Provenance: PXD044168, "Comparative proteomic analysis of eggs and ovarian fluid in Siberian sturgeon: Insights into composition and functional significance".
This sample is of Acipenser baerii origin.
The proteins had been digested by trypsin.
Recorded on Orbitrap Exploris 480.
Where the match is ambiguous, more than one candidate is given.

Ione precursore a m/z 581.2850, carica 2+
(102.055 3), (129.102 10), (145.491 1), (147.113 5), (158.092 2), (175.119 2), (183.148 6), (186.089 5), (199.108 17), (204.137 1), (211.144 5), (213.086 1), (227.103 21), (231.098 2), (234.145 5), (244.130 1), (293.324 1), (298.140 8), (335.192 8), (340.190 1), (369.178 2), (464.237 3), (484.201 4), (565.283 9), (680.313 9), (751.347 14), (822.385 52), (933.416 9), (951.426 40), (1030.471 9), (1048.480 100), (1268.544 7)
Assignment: IPEAADTETSK (0.99)
Error: -0.6 ppm; Intensity explained: 94%; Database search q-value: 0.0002; Precursor neutral mass: 1160.555 Da; Residues whose order the peaks leave open: none
Assigned peaks: 147.113 is y1 | 234.145 is y2 | 335.192 is y3 | 464.237 is y4 | 565.283 is y5 | 680.313 is y6 | 751.347 is y7 | 822.385 is y8 | 951.426 is y9 | 1048.480 is y10 | 211.144 is b2 | 340.190 is b3 | 129.102 is y1-H2O | 933.416 is y9-H2O | 1030.471 is y10-H2O | 183.148 is a2 | 199.108 is int PE-CO | 213.086 is int TE-H2O | 227.103 is int PE | 231.098 is int TE | 298.140 is int PEA | 369.178 is int PEAA | 484.201 is int PEAAD | 102.055 is imm(E)